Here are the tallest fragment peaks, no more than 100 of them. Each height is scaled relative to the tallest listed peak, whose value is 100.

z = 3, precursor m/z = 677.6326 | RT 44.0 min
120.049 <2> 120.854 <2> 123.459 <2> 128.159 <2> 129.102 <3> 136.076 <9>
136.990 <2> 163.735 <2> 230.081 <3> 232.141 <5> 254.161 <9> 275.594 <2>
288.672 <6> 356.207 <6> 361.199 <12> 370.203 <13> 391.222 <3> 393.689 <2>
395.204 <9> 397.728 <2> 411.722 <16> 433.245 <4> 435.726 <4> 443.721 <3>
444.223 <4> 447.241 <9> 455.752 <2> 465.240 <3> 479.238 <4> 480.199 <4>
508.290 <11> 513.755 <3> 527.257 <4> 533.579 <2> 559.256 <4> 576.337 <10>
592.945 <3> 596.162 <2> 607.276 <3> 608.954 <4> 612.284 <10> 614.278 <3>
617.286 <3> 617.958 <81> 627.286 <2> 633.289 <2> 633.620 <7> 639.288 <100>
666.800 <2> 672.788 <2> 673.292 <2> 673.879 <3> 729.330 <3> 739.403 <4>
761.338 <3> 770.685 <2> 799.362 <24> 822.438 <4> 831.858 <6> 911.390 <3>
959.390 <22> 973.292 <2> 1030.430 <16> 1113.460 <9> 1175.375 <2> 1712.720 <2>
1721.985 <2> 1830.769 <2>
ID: DPRHGKYM[Oxidation]AC[Carbamidomethyl]C[Carbamidomethyl]MLYRG
Match confidence: 0.90
Elemental formula: C84H131N27O24S4 | Calculated monoisotopic mass: 2029.8743 Da | Mass error: +0.8 ppm | Share of listed intensity explained: 45% | Bonds covered: 8 of 15 | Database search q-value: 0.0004 | Stretches of unproven order: P2-R3, H4-M8, C11-M12, R15-G16
Peak labels:
136.076 → imm. Y
232.141 → y2
391.222 → int PRH
395.204 → y3
480.199 → y7++
508.290 → y4
576.337 → int PRHGK
639.288 → y15+++
739.403 → int PRHGKY
799.362 → y6
831.858 → y13++
959.390 → y7
1030.430 → y8
1113.460 → y9-CH4SO

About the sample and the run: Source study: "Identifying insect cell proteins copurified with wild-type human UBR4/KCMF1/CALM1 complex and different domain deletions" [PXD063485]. The specimen is from Trichoplusia ni. The sample: strain: High Five cells; material: purified recombinant human UBR4/KCMF1/CALM1 complex with copurified insect proteins; extract: HisTrap affinity and size-exclusion purification. Proteins were digested with Asp-N. The spectra come from Orbitrap Exploris 480, and fragmentation was by HCD.